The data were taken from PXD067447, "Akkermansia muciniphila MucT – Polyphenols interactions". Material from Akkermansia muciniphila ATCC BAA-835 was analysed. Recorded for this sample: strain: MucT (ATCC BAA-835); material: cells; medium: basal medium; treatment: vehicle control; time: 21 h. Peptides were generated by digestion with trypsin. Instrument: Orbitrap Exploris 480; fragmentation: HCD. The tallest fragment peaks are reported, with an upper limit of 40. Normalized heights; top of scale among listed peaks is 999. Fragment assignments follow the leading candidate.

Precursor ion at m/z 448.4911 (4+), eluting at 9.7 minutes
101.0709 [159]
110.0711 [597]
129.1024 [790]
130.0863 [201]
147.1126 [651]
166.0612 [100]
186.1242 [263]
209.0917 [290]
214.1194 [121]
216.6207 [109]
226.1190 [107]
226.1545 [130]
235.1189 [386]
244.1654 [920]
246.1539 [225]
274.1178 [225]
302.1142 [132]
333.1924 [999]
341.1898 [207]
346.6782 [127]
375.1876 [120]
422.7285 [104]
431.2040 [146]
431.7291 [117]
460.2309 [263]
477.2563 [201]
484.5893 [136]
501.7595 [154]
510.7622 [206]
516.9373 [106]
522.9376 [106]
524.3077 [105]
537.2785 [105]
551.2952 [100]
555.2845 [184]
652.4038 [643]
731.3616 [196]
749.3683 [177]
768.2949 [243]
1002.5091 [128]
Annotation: {"147.1126": "y1 +K", "341.1898": "y3 +HG", "555.2845": "y5 +VD", "346.6782": "y6(2+) +H", "749.3683": "y7 +G", "375.1876": "y7(2+)", "431.7291": "y8(2+) +I", "1002.5091": "y10 +GT[-18.0106]", "501.7595": "y10(2+)", "551.2952": "y11(2+) +V", "484.5893": "y14(3+) +HVN", "516.9373": "y15(3+) +P", "477.2563": "b4", "129.1024": "y1-18", "130.0863": "y1-17", "186.1242": "y2-18", "537.2785": "y5-18", "731.3616": "y7-18", "422.7285": "y8-18(2+)", "226.1190": "b2-17", "460.2309": "b4-17", "110.0711": "immonium H"}
Candidate sequences: {"NKPHVNVGT[-18.0106]IGHVDHGK": "high"}
Modifications: dehydration on T9
Molecular formula: C78H123N27O22
Error: +0.9 ppm
Intensity explained: 49%
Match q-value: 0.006
Protein match: Elongation factor Tu (tuf, B2UQY9)
Protein positions: 9-25
Species: Akkermansia muciniphila
Order not shown by the fragments: N1-K2, V5-N6, G8-T9, V13-D14, H15-G16